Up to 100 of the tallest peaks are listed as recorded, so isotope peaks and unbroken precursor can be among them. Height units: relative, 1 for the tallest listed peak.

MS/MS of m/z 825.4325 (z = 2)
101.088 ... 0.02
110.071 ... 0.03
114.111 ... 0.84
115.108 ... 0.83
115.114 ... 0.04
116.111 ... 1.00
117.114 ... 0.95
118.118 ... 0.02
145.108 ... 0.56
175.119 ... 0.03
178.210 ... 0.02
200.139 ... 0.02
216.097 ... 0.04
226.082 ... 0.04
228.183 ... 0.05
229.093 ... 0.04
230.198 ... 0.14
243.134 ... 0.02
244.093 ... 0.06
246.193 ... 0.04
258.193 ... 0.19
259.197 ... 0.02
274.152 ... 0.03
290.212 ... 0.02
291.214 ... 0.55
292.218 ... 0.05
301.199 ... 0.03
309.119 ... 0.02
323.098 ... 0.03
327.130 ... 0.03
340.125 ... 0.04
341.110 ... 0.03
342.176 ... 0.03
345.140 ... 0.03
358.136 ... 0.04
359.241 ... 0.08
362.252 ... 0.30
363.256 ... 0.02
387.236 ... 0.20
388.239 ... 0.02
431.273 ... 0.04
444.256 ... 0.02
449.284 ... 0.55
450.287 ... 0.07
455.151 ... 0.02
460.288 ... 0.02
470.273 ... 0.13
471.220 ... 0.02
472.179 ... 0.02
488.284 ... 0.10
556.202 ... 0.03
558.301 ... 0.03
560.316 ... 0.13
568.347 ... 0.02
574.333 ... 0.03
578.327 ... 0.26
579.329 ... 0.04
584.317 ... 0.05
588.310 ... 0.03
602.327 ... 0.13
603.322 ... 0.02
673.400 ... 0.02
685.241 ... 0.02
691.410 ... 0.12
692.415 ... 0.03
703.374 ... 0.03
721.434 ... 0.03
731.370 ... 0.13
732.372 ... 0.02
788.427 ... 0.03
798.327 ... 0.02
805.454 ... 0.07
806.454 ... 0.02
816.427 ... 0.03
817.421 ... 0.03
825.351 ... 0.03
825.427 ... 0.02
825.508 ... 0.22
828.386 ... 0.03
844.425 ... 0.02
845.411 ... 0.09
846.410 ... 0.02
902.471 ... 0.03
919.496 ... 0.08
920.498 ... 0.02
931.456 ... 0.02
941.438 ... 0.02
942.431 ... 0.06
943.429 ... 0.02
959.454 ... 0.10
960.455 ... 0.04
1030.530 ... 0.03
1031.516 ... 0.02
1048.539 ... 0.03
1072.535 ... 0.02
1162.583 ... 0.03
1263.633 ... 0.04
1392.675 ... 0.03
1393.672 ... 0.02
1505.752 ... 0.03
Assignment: (+144.10)-IETNENNLESAK(+144.10)
Reliability: 0.99
Other possibilities: nothing close
PTMs: an iTRAQ 4-plex tag on the N-terminus and an iTRAQ 4-plex tag on K12
Formula: C63[13C]6H116N18[15N]2O26
Calculated mass: 1648.8512 Da
Error: -0.4 ppm
Matched intensity: 91%
Cleavages seen: 11 of 11
Taxon: Mus musculus
Assigned peaks:
tag reporter 116.111
tag reporter 117.114
tag reporter 114.111
tag reporter 115.108
whole tag 145.108
y1 291.214
y3 449.284
y2 362.252
y4 578.327
b2 387.236
b1 258.193
a1 230.198
b3-H2O 470.273
y4-H2O 560.316
b4 602.327
b5 731.370
y5 691.410
b7 959.454
b3 488.284
b6 845.411
y7 919.496
a2 359.241
y6 805.454
y3 isotope 450.287
b7-NH3 942.431
internal NE 244.093
b4-H2O 584.317
y1 isotope 292.218
y3-H2O 431.273
tag reporter 115.114
y4 isotope 579.329
internal TN 216.097
internal NN 229.093
y10 1263.633
b7 isotope 960.455
internal NEN 358.136
internal NEN-H2O 340.125
internal NE-H2O 226.082
y8 1048.539
a5 703.374
y6-NH3 788.427
y9 1162.583
b6-NH3 828.386
y7-NH3 902.471
y8-H2O 1030.530
internal ETN-H2O 327.130
internal NNL 342.176
y5 isotope 692.415
a6 817.421
precursor-H2O^2+ 816.427
y11 1392.675
internal ETN 345.140
a4 574.333
y2 isotope 363.256
precursor^2+ 825.427
b8 1072.535
y6 isotope 806.454
y7 isotope 920.498
tag reporter isotope 118.118
b6 isotope 846.410
y11 isotope 1393.672
b7-NH3 isotope 943.429
b1 isotope 259.197
y8-NH3 1031.516
a3 460.288
internal LE 243.134
a7 931.456
b2 isotope 388.239
internal NENN 472.179
internal ENNL 471.220
b7-H2O 941.438
b5 isotope 732.372
y5-H2O 673.400

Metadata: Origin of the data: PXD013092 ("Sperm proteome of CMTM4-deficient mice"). Origin (species): Mus musculus. Recorded for this sample: material: sperm; itraq mix: Cmtm4 knockout and wild type. Cleavage enzyme: trypsin. MS instrument: Q Exactive.